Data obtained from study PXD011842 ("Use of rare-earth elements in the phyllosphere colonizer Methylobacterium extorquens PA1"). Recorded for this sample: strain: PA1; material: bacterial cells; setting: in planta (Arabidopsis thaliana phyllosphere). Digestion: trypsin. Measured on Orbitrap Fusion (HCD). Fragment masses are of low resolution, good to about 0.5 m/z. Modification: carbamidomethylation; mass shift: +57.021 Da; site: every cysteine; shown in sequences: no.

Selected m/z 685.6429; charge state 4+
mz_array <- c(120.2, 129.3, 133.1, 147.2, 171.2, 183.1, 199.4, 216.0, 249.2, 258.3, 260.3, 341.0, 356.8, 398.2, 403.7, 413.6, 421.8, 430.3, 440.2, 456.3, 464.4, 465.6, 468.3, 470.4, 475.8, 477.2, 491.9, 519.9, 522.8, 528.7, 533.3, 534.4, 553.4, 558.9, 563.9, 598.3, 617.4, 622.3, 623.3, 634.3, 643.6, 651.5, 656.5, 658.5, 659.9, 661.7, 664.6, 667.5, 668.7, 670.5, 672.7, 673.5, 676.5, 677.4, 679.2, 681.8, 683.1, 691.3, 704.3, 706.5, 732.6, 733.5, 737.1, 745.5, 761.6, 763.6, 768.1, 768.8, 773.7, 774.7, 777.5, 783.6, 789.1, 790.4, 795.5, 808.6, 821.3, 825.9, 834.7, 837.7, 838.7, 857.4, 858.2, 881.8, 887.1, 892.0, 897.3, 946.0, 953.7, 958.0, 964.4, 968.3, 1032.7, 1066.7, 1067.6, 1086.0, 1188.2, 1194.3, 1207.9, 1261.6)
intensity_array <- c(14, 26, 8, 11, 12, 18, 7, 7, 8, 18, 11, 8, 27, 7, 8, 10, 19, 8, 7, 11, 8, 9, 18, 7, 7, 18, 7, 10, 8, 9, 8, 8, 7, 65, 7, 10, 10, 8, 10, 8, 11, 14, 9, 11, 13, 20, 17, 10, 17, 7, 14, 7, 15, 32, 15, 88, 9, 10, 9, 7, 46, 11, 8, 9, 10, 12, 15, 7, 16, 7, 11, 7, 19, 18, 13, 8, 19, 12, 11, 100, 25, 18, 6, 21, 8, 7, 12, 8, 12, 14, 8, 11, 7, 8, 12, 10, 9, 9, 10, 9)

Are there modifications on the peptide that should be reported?
No, none.

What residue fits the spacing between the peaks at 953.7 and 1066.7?
The match is leucine or isoleucine (L/I): gap 113.0, residue mass 113.1.

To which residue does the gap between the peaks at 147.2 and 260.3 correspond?
Observed 113.1, residue mass 113.1, matched to leucine or isoleucine (L/I).

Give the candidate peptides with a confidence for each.
- VAGKPVCLQLPIGAESSFKGVIDLIK (confidence 99%)

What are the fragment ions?
y1+ = 147.2, y2+ = 260.3, y9+ = 1032.7, y14++ = 732.6, y15++ = 789.1, y16++ = 837.7, y16+++ = 558.9, y18++ = 958.0, y24+++ = 857.4, b2+ = 171.2, b7++ = 356.8, b9+ = 953.7, b10+ = 1066.7, b13++ = 667.5, y4-H2O+ = 470.4, imm(F) = 120.2